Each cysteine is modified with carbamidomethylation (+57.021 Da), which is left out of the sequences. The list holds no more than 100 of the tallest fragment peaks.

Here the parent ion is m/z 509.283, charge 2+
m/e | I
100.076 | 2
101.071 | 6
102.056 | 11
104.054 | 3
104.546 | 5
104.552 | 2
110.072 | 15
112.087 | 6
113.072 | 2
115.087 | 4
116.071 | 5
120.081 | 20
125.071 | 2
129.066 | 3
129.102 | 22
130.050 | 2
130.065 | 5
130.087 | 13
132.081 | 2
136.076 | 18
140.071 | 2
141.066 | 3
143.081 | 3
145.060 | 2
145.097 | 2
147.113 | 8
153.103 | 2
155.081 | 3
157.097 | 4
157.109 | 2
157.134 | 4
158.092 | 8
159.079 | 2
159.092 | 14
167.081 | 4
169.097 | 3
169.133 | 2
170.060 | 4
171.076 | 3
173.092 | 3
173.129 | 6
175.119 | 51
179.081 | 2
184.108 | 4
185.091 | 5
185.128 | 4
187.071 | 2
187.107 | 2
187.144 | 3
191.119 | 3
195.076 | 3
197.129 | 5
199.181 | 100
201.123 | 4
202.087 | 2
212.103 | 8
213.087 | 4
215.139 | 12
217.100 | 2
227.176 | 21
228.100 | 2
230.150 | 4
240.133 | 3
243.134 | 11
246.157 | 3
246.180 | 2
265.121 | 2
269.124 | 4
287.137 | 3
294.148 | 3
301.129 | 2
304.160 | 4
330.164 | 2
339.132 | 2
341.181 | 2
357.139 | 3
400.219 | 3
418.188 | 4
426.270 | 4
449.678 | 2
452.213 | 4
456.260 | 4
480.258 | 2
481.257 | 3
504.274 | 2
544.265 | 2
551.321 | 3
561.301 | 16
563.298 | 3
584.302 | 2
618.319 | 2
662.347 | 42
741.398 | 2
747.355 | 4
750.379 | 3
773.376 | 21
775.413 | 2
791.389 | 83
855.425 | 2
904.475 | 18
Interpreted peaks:
y1 +R 175.119
y2 +E 304.160
y4 +SL 504.274
y5 +G 561.301
y6 +T 662.347
y7 +E 791.389
y8 +I 904.475
b2 +II 227.176
y1-H2O 157.109
y1-NH3 158.092
y2-NH3 287.137
y3-NH3 400.219
y7-H2O 773.376
a2 199.181
internal GS 145.060
internal SL-CO 173.129
internal SL 201.123
internal IE-CO 215.139
internal IE 243.134
internal SLE 330.164
imm(E) 102.056
imm(R-NH3) 112.087
Assignment: IIETGSLER
Posterior probability: 99%
Mods: none
Molecular formula: C43H76N12O16
Intensity explained: 56%
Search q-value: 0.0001
Source protein: Signal peptidase I (lep, A0A0H3LUB0)
Location: 130-138
Precursor neutral mass: 1016.551 Da

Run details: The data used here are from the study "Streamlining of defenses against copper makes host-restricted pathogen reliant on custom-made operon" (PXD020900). In terms of species, the sample is from Bordetella bronchiseptica. The protease used was trypsin. Instrument: Q Exactive.